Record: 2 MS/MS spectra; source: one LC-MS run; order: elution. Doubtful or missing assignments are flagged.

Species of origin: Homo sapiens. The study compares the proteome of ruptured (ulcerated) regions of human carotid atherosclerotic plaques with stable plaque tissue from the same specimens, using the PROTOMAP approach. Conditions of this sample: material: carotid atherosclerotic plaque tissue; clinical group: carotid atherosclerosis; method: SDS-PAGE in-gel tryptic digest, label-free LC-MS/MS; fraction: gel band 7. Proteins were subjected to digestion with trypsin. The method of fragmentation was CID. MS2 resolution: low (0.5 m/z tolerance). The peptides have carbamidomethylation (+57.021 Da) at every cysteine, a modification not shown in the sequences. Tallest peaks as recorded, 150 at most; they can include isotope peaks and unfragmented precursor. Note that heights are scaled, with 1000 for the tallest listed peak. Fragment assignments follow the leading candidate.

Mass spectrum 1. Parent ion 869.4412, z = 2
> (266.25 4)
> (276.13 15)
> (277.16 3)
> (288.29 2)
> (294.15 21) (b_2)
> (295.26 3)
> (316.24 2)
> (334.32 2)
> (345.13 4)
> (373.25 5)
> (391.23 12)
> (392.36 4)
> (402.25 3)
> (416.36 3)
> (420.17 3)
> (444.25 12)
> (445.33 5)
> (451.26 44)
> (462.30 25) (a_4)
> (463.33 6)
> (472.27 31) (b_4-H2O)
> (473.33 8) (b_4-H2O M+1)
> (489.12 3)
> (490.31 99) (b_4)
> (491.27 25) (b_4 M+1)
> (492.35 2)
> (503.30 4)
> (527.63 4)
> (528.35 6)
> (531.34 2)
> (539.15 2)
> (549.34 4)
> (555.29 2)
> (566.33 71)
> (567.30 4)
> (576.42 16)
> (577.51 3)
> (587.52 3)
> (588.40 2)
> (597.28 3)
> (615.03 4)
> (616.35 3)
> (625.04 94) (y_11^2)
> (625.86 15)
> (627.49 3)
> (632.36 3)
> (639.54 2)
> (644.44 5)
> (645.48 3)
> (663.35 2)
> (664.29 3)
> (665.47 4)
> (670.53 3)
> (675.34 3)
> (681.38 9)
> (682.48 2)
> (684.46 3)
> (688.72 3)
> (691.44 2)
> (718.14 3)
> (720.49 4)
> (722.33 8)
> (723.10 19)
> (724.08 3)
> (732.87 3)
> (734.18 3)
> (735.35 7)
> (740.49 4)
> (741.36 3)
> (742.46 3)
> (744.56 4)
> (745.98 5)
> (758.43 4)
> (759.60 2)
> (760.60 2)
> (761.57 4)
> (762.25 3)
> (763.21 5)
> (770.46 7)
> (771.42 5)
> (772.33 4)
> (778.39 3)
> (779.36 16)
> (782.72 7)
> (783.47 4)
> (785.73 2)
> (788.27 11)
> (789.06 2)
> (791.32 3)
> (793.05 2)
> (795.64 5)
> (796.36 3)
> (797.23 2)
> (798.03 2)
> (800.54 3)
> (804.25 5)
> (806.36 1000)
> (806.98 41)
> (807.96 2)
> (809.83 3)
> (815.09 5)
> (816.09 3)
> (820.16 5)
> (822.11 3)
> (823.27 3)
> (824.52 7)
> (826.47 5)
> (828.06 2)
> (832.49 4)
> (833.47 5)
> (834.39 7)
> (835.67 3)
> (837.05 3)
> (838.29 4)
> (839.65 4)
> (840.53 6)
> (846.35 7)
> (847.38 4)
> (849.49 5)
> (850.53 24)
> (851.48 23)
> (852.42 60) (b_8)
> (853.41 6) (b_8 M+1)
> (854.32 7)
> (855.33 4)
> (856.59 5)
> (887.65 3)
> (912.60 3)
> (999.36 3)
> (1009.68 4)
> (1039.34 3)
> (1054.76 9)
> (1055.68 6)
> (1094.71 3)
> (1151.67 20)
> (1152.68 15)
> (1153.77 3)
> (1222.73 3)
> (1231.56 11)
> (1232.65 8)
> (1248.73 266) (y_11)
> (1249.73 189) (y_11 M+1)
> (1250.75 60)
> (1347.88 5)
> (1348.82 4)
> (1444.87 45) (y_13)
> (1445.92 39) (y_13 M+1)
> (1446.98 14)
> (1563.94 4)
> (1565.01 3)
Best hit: [+27.9949]-QHPVPPPAQNQNQVR (prob. 40%)

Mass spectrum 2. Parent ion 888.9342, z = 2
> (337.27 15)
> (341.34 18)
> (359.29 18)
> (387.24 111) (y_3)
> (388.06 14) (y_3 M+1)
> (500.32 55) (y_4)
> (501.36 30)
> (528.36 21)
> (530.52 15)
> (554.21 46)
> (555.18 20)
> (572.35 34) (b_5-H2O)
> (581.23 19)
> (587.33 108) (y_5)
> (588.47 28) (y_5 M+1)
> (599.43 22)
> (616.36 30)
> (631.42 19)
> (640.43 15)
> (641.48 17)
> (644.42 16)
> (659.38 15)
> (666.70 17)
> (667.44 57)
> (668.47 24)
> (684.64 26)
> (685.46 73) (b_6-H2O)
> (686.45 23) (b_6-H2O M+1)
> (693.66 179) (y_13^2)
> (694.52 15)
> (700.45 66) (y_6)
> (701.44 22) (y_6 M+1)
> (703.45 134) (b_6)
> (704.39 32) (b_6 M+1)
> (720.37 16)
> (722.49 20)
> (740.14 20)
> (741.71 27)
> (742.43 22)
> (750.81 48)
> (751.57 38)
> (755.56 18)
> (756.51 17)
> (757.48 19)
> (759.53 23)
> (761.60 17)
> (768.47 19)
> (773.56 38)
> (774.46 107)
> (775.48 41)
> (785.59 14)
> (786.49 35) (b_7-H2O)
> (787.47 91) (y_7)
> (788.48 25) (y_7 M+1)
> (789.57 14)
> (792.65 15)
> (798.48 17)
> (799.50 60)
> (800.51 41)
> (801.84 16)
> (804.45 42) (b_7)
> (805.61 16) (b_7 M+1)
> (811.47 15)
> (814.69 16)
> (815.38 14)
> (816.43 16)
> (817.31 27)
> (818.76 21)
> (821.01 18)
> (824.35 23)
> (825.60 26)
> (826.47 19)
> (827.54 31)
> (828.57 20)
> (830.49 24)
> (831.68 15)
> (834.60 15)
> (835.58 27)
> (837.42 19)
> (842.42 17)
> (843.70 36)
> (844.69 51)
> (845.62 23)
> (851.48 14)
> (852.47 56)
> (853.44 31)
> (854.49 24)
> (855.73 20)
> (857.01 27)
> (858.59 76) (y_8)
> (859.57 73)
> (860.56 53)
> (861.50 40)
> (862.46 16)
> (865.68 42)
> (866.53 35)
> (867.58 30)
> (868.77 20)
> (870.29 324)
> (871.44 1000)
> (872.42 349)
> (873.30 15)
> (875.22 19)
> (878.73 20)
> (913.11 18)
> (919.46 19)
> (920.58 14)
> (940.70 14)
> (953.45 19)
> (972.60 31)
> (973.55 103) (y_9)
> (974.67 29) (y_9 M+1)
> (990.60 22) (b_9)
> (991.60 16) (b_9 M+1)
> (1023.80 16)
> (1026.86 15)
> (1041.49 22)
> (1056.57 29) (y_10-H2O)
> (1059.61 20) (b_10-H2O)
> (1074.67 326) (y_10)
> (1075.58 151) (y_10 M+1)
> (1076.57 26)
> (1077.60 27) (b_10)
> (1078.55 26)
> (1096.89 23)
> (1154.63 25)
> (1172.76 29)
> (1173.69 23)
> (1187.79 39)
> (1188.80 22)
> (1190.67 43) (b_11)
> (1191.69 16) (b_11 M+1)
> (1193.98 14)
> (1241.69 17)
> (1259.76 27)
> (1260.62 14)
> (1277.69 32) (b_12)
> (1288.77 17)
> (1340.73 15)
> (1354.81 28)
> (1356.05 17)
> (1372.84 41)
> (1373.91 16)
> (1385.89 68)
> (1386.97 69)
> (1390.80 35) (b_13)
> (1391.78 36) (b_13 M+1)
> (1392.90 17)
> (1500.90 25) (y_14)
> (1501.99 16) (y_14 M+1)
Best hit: EFDPTITDASLSLPS[+27.9949]R (prob. 85%)